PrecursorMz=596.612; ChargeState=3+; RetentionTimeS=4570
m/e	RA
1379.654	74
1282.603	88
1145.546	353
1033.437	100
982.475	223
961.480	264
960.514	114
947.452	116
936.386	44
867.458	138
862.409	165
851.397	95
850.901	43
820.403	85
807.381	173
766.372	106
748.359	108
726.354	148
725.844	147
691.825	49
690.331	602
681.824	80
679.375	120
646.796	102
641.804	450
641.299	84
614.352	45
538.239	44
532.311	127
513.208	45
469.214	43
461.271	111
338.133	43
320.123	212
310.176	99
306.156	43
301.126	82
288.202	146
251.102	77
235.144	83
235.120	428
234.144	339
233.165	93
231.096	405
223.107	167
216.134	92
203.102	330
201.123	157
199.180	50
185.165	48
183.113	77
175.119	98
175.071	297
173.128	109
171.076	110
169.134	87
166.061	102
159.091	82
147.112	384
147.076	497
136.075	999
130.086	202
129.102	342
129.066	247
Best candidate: SSYAPHYDSTFANISK
Probability: 99%
Calculated mass: 1786.8162 Da | Backbone bonds with an ion: 13 of 15 | Protein: Bromodomain-containing protein 7 (BRD7, Q9NPI1) | Protein positions: 408-423 | Organism: Homo sapiens | Measured neutral mass: 1786.814 Da
Fragment assignments:
147.112: y1+
234.144: y2+
461.271: y4+
532.311: y5+
679.375: y6+
867.458: y8+
982.475: y9+
1145.546: y10+
1282.603: y11+
641.804: y11++
1379.654: y12+
690.331: y12++
725.844: y13++
807.381: y14++
850.901: y15++
175.071: b2+
338.133: b3+
129.102: y1-H2O+
130.086: y1-NH3+
216.134: y2-H2O+
681.824: y12-NH3++
320.123: b3-H2O+
147.076: a2+
173.128: int. IS-CO
183.113: int. IS-H2O
201.123: int. IS
223.107: int. SY-CO
235.120: int. PH
251.102: int. SY
301.126: int. HY
306.156: int. APH
513.208: int. PHYD
136.075: imm(Y)

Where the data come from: Organism: Homo sapiens. Recorded for this sample: strain: K562; treatment: none (nuclear proteome); extract: nuclear extract, FASP digest; method: label-free, SAX fractionation; fraction: SAX pH 6. Precursor fragmentation: HCD.